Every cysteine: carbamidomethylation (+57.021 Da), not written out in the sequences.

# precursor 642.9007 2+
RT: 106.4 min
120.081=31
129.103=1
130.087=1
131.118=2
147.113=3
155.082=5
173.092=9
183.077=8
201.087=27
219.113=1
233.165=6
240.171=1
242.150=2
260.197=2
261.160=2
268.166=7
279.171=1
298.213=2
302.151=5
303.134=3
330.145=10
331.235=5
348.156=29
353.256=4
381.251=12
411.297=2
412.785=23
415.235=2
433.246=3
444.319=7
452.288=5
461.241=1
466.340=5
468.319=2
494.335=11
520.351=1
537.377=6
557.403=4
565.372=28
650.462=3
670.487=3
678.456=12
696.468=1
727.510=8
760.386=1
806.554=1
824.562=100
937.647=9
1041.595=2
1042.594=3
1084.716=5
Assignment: EAFLPGLLLAIK
ID confidence: 99%
Calculated mass: 1283.7853 Da
Error: +1.2 ppm
Order taken from the database: E1-A2
Assignments:
mz,ion
824.562,y8
120.081,imm. F
348.156,b3
565.372,int(PGLLLA)
201.087,b2
412.785,y8++
381.251,int(LPGL)
494.335,int(PGLLL)
330.145,b3-H2O
937.647,y9
173.092,a2
727.510,y7
183.077,b2-H2O
268.166,int(LPG)
444.319,y4
233.165,int(FL-CO)
155.082,int(PG)
1084.716,y10
331.235,y3
557.403,y5
147.113,y1
670.487,y6
433.246,a4
260.197,y2
298.213,int(LLA)
415.235,int(FLPG)
261.160,int(FL)
411.297,int(LLLA)
219.113,int(AF)
461.241,b4
129.103,y1-H2O
130.087,y1-NH3

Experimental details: Species sampled: Moorella thermoacetica ATCC 39073. The proteins were cleaved with trypsin. These are HCD spectra acquired on Orbitrap Fusion Lumos.